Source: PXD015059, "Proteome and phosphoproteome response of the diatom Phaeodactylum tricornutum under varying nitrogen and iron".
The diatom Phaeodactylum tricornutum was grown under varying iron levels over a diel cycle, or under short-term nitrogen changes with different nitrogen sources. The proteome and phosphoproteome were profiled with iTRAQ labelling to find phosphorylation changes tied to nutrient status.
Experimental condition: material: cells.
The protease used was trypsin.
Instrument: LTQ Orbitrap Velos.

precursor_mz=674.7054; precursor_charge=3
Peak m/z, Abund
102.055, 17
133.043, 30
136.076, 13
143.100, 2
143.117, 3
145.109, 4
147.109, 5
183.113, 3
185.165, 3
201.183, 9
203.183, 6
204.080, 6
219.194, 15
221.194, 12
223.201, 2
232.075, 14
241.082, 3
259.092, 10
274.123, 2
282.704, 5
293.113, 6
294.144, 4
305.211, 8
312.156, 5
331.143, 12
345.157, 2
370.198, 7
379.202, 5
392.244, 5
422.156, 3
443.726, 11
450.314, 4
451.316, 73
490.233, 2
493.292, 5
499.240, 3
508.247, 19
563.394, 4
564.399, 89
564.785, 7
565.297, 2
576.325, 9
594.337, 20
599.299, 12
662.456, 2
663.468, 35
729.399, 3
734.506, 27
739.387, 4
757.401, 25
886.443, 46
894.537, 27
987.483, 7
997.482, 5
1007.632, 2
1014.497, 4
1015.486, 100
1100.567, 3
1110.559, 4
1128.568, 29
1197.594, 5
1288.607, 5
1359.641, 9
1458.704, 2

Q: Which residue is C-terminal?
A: Lysine, i.e. K.

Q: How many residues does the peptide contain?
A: 12 residues long.

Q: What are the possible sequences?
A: (itraq8)-STTYEEIC(cam)AVIK(itraq8)
ID confidence: near certain, 99%
Runners-up: none

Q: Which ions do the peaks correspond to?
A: 451.316 -> y1 +K(itraq8), 564.399 -> y2 +I, 282.704 -> y2++, 663.468 -> y3 +V, 734.506 -> y4 +A, 894.537 -> y5 +C(cam), 392.244 -> b1 +(itraq8)-S, 493.292 -> b2 +T, 594.337 -> b3 +T, 757.401 -> b4 +Y, 886.443 -> b5 +E, 1015.486 -> b6 +E, 1128.568 -> b7 +I, 1288.607 -> b8 +C(cam), 1359.641 -> b9 +A, 1458.704 -> b10 +V, 576.325 -> b3-H2O, 739.387 -> b4-H2O, 997.482 -> b6-H2O, 1110.559 -> b7-H2O, 204.080 -> int(C(cam)A-CO), 232.075 -> int(C(cam)A), 241.082 -> int(EE-H2O), 259.092 -> int(EE), 274.123 -> int(IC(cam)), 293.113 -> int(YE), 331.143 -> int(C(cam)AV), 345.157 -> int(IC(cam)A), 422.156 -> int(YEE), 102.055 -> Imm-E, 133.043 -> Imm-C(cam), 136.076 -> Imm-Y, 305.211 -> whole tag

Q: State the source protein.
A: Glyceraldehyde-3-phosphate dehydrogenase (GapC1, Q9M7R4), residues 291 to 302.